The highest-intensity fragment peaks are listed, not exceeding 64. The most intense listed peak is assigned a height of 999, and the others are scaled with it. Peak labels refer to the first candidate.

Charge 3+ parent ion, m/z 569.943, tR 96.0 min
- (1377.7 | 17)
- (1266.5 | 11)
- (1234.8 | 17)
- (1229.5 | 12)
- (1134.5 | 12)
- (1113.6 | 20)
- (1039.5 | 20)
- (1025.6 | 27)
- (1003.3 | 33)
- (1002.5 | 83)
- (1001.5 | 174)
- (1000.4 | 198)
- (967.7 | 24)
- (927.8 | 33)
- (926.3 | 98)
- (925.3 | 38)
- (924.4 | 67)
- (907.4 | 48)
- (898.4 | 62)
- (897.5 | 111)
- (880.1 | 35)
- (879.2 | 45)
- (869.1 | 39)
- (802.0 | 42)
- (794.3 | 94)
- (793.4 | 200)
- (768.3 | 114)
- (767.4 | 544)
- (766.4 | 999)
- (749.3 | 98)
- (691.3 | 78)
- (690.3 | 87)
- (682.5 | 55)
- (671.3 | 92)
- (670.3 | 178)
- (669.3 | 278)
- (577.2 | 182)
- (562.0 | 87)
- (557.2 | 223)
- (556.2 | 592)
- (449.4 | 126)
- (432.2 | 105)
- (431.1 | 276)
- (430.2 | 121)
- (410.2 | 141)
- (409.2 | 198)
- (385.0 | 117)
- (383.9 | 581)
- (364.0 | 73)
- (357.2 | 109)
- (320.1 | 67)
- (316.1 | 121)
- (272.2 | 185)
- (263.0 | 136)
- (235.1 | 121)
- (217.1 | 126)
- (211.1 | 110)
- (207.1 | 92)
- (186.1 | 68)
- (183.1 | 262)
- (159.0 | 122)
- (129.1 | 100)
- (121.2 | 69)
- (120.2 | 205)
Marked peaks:
y(2) +PR 272.2
y(3) +H 409.2
y(4) +F 556.2
y(5) +I 669.3
y(6) +P 766.4
y(6)²⁺ 383.9
y(7) +M 897.5
y(7)²⁺ 449.4
y(8) +C 1000.4
y(9) +L 1113.6
b(2) +QG 186.1
b(9) 1039.5
y(6)-NH3 749.3
b(3)-NH3 316.1
b(4)-H2O 430.2
b(4)-NH3 431.1
b(6)-H2O 690.3
b(8)-H2O 924.4
b(10)-H2O 1134.5
b(5)-H2O or b(10)²⁺ 577.2
b(4)-NH3 M+1 432.2
y(7) M+1 898.4
Peptide: QGFDFLCMPIFHPR 0.99
Modified residues: none; Formula: C80H114N20O18S2; Theoretical neutral mass: 1706.8061 Da; Backbone bonds with an ion: 9 of 13; Neutral mass: 1706.807 Da; Order taken from the database: Q1-G2, F3-F5, P13-R14

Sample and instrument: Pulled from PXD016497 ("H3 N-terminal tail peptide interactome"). The sample comes from Xenopus laevis. Conditions of this sample: material: egg extract; extract: biotinylated H3.3 N-terminal tail peptide pull-down, streptavidin beads. Digestion: trypsin. Mass spectrometer: Orbitrap Fusion. Fragmentation method: HCD. Fragments were measured at unit resolution, so match them within 0.5 m/z.